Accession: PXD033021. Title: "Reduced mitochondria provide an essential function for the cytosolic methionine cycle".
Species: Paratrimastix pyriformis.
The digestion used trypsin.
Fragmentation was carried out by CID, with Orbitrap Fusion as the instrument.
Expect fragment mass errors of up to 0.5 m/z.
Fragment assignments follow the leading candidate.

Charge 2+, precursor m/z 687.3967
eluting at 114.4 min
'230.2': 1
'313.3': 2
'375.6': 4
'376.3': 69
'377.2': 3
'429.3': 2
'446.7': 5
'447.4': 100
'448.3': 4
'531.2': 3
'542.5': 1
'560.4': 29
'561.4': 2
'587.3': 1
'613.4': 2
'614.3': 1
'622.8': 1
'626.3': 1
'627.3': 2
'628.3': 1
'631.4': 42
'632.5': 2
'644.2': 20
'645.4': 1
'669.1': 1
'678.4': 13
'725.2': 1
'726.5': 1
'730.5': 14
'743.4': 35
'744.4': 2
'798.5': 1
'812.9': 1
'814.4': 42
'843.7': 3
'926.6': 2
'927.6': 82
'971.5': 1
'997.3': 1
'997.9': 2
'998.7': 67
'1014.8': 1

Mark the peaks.
376.3 = y1, 377.2 = y1 iso1, 447.4 = y2, 448.3 = y2 iso1, 531.2 = b5, 560.4 = y3, 561.4 = y3 iso1, 631.4 = y4, 632.5 = y4 iso1, 644.2 = b6, 645.4 = b6 iso1, 678.4 = precursor-18(2+), 730.5 = y5, 743.4 = b7, 744.4 = b7 iso1, 814.4 = b8, 843.7 = y6, 927.6 = b9, 998.7 = b10

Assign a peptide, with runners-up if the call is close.
(ac)-SASDQLVAIAK(tmt)
Assignment confidence: firm, 99%
Next best: none close

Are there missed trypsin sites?
No missed sites.